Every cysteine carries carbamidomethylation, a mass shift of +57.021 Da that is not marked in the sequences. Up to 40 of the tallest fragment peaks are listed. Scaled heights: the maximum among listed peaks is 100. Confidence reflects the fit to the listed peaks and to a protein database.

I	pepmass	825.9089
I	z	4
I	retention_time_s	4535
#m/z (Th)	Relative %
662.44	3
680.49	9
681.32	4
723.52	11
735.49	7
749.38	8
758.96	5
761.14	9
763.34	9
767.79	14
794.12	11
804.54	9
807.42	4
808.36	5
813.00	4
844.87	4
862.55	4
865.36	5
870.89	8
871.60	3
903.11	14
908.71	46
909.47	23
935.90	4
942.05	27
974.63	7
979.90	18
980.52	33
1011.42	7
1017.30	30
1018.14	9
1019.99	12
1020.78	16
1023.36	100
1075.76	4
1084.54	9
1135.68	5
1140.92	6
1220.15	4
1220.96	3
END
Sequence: SFEDVNETVIKPHVQQWQSGELSEETKR
Certainty: very likely, 90%
Formula: C143H222N40O50
Calculated monoisotopic mass: 3299.6058 Da
Intensity explained: 29%
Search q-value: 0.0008
Protein: ADP-ribosylation factor GTPase-activating protein GCS1 (GCS1, P35197)
Position in protein: 260-287
Taxon: Saccharomyces cerevisiae
Annotation:
- y5, 662.44
- b12^2+ or y17^3+, 680.49
- y6, 749.38
- y20^3+, 794.12
- y15^2+, 903.11
- y23^3+, 908.71
- y25^3+, 979.90
- y17^2+ or b17^2+, 1019.99
- y18^2+, 1084.54
- y10, 1135.68
- y19^2+, 1140.92
- b21^2+, 1220.15

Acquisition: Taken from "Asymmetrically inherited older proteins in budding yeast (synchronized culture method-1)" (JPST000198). Sample from Saccharomyces cerevisiae. Sample details: material: daughter cells; treatment: alpha-factor synchronization; time: one cell cycle after G1 release; fraction: fraction 5. Proteolysis was carried out with trypsin. Instrument = LTQ Orbitrap. Low-resolution MS/MS; allow 0.5 m/z on fragment masses.